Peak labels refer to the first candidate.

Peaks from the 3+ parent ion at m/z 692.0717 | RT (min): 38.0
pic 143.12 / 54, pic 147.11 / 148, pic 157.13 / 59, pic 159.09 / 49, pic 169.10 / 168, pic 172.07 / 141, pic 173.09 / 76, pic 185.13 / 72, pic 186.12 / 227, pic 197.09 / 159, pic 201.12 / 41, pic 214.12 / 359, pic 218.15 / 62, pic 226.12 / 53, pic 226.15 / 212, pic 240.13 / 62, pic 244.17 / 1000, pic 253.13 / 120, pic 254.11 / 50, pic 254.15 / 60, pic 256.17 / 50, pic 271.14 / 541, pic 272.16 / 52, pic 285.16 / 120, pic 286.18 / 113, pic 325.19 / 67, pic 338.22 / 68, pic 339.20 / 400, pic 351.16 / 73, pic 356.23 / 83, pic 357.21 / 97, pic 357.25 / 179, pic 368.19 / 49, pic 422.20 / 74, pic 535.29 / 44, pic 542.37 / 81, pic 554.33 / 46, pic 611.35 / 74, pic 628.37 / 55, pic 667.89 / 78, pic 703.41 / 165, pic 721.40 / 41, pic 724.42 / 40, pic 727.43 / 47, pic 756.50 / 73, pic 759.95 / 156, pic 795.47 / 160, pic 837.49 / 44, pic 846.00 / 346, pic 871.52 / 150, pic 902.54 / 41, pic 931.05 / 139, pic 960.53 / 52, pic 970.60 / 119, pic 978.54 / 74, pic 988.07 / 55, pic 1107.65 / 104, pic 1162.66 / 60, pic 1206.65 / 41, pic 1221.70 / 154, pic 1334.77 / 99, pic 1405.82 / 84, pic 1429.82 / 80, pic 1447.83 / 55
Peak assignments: {"y1": 147.11, "y2": 244.17, "y3": 357.25, "y5": 542.37, "y7": 756.50, "y8": 871.52, "y9": 970.60, "y10": 1107.65, "y10 2+": 554.33, "y11": 1221.70, "y11 2+": 611.35, "y12": 1334.77, "y12 2+": 667.89, "y13": 1405.82, "y13 2+": 703.41, "y14 2+": 759.95, "y15 2+": 795.47, "y16 2+": 846.00, "y17 2+": 902.54, "y18 2+": 931.05, "y19 2+": 988.07, "b2": 214.12, "b3": 271.14, "y2-H2O": 226.15, "y16-NH3 2+": 837.49, "b2-NH3": 197.09, "b3-H2O": 253.13, "b3-NH3": 254.11, "a2": 186.12, "int(AL-CO)": 157.13, "int(NG)": 172.07, "int(TA)": 173.09, "int(AL)": 185.13, "int(GLT-H2O)": 254.15, "int(ALA)": 256.17, "int(GLT)": 272.16, "int(NGL)": 285.16, "int(LTA)": 286.18, "int(TALA)": 357.21}
Call: VNGLTALAINHVDTIGKLPK (confidence 99%)
Formula: C93H160N26O27
Calculated monoisotopic mass: 2073.1946 Da
Error: -0.7 ppm
Share of listed intensity explained: 76%
Measured neutral mass: 2073.193 Da
Order not shown by the fragments: T14-I15, G16-K17

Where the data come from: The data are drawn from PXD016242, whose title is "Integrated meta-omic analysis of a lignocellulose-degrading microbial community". Digestion enzyme: trypsin. Measured on Q Exactive (HCD).